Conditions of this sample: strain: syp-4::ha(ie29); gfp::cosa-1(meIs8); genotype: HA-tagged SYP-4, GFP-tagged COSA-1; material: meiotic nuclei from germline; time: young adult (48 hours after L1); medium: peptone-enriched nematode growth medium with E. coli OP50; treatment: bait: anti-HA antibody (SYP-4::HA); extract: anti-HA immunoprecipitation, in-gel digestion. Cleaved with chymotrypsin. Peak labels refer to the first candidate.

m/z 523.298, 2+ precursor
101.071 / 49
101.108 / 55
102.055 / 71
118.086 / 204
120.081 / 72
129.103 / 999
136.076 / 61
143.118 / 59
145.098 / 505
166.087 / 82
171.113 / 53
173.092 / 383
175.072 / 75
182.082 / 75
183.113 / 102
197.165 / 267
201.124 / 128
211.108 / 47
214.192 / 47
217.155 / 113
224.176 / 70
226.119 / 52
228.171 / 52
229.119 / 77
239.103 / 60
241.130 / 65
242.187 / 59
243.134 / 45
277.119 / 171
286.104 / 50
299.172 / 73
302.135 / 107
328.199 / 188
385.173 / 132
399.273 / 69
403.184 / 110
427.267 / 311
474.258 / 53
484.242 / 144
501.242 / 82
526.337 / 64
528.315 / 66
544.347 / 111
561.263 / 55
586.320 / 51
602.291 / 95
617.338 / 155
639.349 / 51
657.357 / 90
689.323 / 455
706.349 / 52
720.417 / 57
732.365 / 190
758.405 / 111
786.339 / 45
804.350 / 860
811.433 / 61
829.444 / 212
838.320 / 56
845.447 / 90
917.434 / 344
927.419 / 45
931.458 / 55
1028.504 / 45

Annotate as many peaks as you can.
- 118.086: y1 +V
- 217.155: y2 +V
- 544.347: y6
- 173.092: b2 +TA
- 302.135: b3 +E
- 403.184: b4 +T
- 758.405: b8
- 829.444: b9 +A
- 385.173: b4-H2O
- 484.242: b5-H2O
- 811.433: b9-H2O
- 145.098: a2
- 299.172: internal-GAAV
- 328.199: internal-KGAA
- 101.108: immonium K
- 102.055: immonium E

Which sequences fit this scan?
#1 TAETVKGAAVV (prob. 0.99)

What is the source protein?
RNAi-Induced Longevity (ril-1, O17694), residues 13 to 23.